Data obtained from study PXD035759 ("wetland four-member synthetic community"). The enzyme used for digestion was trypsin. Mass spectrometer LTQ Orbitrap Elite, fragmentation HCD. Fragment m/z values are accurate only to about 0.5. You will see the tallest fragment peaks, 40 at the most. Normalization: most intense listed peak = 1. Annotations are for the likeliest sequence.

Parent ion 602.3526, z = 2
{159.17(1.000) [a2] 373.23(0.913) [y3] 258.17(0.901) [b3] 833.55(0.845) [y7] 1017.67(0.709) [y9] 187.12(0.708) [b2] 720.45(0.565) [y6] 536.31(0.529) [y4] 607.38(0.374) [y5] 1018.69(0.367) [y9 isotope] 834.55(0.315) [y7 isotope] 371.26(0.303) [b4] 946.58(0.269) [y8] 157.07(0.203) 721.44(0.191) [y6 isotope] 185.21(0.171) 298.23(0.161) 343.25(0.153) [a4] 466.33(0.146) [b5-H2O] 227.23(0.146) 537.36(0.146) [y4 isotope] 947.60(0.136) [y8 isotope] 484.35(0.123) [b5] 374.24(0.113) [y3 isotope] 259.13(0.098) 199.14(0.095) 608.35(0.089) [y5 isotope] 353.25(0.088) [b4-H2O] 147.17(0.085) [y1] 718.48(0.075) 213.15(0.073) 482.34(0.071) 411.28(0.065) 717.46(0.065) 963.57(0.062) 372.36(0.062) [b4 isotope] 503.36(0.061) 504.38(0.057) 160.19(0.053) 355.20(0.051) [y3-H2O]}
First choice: SVAILLAYPEK
Reliability: confident, 99%
Molecular formula: C57H94N12O16
Mass error: -0.4 ppm
Bonds covered: 8 of 10
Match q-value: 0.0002
Protein match: Iron-containing alcohol dehydrogenase (Ccel_0894, B8I8N3)
Location: 118-128
Taxon: Ruminiclostridium cellulolyticum
Order not shown by the fragments: S1-V2, P9-E10